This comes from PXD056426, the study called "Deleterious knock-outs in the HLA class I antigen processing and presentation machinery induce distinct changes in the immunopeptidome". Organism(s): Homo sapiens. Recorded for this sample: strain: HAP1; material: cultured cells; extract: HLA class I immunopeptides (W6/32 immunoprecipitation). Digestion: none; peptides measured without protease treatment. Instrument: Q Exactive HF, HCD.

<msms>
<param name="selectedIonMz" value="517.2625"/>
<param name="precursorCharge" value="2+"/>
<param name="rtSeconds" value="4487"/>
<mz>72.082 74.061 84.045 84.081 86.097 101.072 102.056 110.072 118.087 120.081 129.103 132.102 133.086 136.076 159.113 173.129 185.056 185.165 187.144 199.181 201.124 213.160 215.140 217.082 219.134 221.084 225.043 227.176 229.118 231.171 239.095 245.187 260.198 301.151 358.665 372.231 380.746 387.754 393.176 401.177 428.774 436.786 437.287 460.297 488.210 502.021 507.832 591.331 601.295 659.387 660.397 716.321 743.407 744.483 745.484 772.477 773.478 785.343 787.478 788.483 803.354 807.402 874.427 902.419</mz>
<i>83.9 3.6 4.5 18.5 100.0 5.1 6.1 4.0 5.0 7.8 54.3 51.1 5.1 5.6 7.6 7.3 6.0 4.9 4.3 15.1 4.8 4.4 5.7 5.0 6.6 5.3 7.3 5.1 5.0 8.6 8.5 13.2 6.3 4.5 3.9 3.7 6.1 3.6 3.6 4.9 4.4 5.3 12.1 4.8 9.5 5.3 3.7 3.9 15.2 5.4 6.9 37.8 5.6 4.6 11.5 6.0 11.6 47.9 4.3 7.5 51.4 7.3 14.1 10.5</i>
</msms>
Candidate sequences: {"REDSLDSVL": "99%"}
Elemental formula: C42H72N12O18; Mass error: +1.6 ppm; Bonds covered: 6 of 8; Precursor neutral mass: 1032.510 Da
Labelled peaks: {"72.08": "imm(V)", "84.05": "imm(E-H2O)", "86.10": "imm(L/I)", "102.06": "imm(E)", "132.10": "y(1)", "173.13": "int SL-CO", "201.12": "int SL", "213.16": "y(2)-H2O", "229.12": "int LD", "231.17": "y(2)", "301.15": "b(5)++", "358.67": "b(6)++", "393.18": "b(7)-H2O++", "401.18": "b(3)", "488.21": "b(4)", "601.30": "b(5)", "716.32": "b(6)", "785.34": "b(7)-H2O", "803.35": "b(7)", "874.43": "a(8)", "902.42": "b(8)"}